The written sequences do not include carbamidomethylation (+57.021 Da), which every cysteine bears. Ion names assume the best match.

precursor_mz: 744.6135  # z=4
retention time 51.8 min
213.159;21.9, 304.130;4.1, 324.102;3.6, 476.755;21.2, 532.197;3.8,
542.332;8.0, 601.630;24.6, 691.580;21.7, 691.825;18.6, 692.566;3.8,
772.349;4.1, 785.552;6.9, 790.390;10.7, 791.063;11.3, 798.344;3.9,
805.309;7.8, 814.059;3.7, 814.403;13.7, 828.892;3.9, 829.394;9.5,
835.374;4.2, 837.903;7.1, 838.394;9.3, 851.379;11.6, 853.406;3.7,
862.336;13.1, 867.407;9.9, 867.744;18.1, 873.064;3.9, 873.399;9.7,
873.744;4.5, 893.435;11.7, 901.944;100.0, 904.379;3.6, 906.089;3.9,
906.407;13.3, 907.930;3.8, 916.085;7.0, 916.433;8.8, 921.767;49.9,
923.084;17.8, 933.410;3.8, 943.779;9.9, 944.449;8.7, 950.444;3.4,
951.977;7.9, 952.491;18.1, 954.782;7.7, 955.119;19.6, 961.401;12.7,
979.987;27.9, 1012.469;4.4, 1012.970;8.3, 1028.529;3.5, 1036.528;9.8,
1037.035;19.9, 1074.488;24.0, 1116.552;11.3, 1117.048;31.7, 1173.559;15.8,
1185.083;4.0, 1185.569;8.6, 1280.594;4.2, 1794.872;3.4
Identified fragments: {"213.16": "b2", "324.10": "internal YC", "476.76": "y7^2", "532.20": "internal YCAH", "601.63": "y15^3", "790.39": "y20^3", "814.06": "y21^3", "853.41": "y14^2", "867.41": "y22^3", "867.74": "y22^3 iso1", "873.06": "b22^3", "873.40": "b22^3 iso1", "893.44": "y15-NH3^2", "901.94": "y15^2", "904.38": "b7", "906.09": "b23^3", "921.77": "y23^3", "943.78": "b24^3", "952.49": "y7", "954.78": "y24^3", "955.12": "y24^3 iso1", "979.99": "y17^2", "1012.47": "b18^2", "1012.97": "b18^2 iso1", "1036.53": "y18^2", "1037.04": "y18^2 iso1", "1074.49": "b9", "1116.55": "y19^2", "1173.56": "b10", "1185.08": "y20^2"}
First choice: LVYCAHCLGVPGARPCPDYCRNVLK (secure)
PTMs: only the fixed ones
Molecular formula: C128H203N39O35S4
Theoretical neutral mass: 2974.4187 Da
Precursor error: +2.1 ppm
Backbone bonds with an ion: 15 of 24
From protein: Glypican-1 (GPC1, P35052)
Protein positions: 253-277
Taxon: Homo sapiens
Precursor neutral mass: 2974.425 Da
Order not fixed by the main ion series: G12-D18, Y19-N22

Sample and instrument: The sample was prepared from Homo sapiens. The sample: strain: U2OS; treatment: hydroxyurea; time: 2 h; extract: His10-SUMO-2 conjugate purification (denaturing). Protease: trypsin. The method of fragmentation was HCD.